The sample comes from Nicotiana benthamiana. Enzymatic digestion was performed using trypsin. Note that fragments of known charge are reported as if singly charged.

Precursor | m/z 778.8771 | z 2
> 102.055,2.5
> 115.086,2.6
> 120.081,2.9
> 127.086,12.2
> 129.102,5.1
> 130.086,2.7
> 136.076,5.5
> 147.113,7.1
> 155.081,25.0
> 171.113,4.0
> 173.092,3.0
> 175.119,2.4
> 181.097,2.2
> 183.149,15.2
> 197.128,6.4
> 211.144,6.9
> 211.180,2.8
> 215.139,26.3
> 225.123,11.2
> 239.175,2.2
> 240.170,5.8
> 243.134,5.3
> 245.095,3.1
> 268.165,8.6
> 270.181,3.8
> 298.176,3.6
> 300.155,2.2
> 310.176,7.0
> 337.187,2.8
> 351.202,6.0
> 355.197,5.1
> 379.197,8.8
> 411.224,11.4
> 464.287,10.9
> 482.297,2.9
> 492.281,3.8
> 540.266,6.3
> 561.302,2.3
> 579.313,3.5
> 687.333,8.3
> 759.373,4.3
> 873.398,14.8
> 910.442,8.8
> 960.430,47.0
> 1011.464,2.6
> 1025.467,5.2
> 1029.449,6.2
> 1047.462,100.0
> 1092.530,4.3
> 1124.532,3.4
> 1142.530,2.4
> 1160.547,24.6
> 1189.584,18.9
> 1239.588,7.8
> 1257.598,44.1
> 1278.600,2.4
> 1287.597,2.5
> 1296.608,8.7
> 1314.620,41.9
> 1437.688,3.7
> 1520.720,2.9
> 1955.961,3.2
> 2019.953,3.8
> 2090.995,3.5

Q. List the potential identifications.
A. ELGPLSSDAFETYK 99%

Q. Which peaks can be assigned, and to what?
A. 102.055 is a1, 120.081 is F immonium, 127.086 is GP-CO internal, 129.102 is y1-H2O, 130.086 is y1-NH3, 136.076 is Y immonium, 147.113 is y1, 155.081 is GP internal, 171.113 is LG internal, 183.149 is PL-CO internal, 211.144 is PL internal, 215.139 is a2, 225.123 is b2-H2O, 243.134 is b2, 268.165 is LGP internal, 298.176 is PLS internal, 300.155 is b3, 310.176 is y2, 355.197 is GPLS internal, 379.197 is b4-H2O, 411.224 is y3, 492.281 is b5-H2O, 540.266 is y4, 579.313 is b6-H2O, 687.333 is y5, 873.398 is y7, 960.430 is y8, 1029.449 is y9-H2O, 1047.462 is y9, 1142.530 is y10-H2O, 1160.547 is y10, 1239.588 is y11-H2O, 1257.598 is y11, 1296.608 is y12-H2O, 1314.620 is y12

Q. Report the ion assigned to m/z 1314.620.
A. m/z 1314.620 is assigned as y12, that is, the last 12 residues (GPLSSDAFETYK), charge 1+.

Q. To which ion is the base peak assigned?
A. The annotation at m/z 1047.462 is y9, which stands for the last 9 residues (SSDAFETYK), charge 1+.